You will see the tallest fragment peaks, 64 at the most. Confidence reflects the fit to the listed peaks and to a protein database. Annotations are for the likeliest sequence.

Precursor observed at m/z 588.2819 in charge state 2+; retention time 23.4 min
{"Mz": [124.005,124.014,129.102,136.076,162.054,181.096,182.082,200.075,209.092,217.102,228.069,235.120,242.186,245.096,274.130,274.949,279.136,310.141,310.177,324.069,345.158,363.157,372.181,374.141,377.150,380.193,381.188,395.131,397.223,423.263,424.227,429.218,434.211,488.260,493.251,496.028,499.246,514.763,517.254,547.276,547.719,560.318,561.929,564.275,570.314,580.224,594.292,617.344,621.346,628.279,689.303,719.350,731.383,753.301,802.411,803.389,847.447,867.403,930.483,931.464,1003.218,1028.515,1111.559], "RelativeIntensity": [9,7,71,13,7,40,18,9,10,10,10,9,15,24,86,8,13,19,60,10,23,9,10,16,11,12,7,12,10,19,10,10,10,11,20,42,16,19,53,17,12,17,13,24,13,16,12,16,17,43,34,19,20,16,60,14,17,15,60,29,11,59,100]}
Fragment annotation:
182.082: y1
310.177: y2
423.263: y3
560.318: y4
617.344: y5
731.383: y6
802.411: y7
931.464: y8
1028.515: y9
514.763: y9 2+
245.096: b2
374.141: b3
753.301: b7
377.150: b7 2+
181.096: b2-CH4SO
310.141: b3-CH4SO
689.303: b7-CH4SO
930.483: b9-CH4SO
217.102: a2
136.076: imm Y
Peptide: M(+15.99)PEANGHLKY
Conf.: very strong
PTMs: oxidation on M1; Chemical formula: C51H78N14O16S; Calculated mass: 1174.5441 Da; Precursor mass error: +4.4 ppm; Bonds covered: 9 of 9; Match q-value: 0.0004; Protein: Coiled-coil domain-containing protein 191 (CCDC191, Q8NCU4); Taxon: Homo sapiens; Observed mass: 1174.549 Da; Order taken from the database: none

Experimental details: Sample organism: Homo sapiens. The sample: strain: C1R.B*35:01; material: B-lymphoblastoid cells; genotype: transfected with HLA-B*35:01; treatment: uninfected; extract: HLA class I peptides immunopurified with W6/32 antibody; fraction: pool 2. Digestion enzyme: none used. The data come from Q Exactive.